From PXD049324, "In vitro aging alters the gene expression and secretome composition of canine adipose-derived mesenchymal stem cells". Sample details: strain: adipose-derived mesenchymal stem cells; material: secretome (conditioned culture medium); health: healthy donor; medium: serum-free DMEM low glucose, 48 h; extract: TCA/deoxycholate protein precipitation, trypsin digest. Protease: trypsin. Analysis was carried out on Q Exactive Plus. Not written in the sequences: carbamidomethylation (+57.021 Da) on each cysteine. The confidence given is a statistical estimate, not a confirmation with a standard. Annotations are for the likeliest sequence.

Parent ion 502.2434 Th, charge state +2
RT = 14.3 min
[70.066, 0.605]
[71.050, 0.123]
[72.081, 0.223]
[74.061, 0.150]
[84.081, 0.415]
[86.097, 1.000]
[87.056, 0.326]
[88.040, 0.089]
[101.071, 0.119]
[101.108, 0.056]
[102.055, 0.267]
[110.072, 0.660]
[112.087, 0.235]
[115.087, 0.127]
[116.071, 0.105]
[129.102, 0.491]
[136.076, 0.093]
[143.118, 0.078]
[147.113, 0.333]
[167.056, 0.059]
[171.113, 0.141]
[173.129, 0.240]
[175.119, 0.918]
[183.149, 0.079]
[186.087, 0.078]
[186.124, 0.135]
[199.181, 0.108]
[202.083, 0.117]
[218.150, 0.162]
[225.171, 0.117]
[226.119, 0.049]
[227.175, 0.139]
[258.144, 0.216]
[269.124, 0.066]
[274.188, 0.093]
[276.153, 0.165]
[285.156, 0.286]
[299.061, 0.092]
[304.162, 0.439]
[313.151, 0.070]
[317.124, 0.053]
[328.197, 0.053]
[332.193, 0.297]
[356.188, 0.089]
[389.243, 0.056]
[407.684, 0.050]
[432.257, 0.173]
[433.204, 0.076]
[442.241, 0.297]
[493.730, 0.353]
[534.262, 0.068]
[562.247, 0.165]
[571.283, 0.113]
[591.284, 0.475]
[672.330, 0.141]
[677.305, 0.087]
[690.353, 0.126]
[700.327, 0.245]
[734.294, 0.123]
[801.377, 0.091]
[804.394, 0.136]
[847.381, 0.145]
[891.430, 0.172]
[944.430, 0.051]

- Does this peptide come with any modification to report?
  No, nothing to report.

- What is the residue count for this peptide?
  Its length is 8 residues.

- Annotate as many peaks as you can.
  86.097	immonium L/I
88.040	immonium D
102.055	immonium E
112.087	immonium R-17
175.119	y1
304.162	y2
433.204	y3
442.241	b4
493.730	prec-17^2+
562.247	y4
571.283	b5
700.327	b6
734.294	y6
847.381	y7

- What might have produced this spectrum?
  RLGDEEER
Chance of being right: 0.99
Further peaks fit a co-eluting peptide: ISNVGSNSAR/2 at m/z 502.76, with y5 534.262, y6 591.284, b7 672.330, y7 690.353, y8 804.394, y9 891.430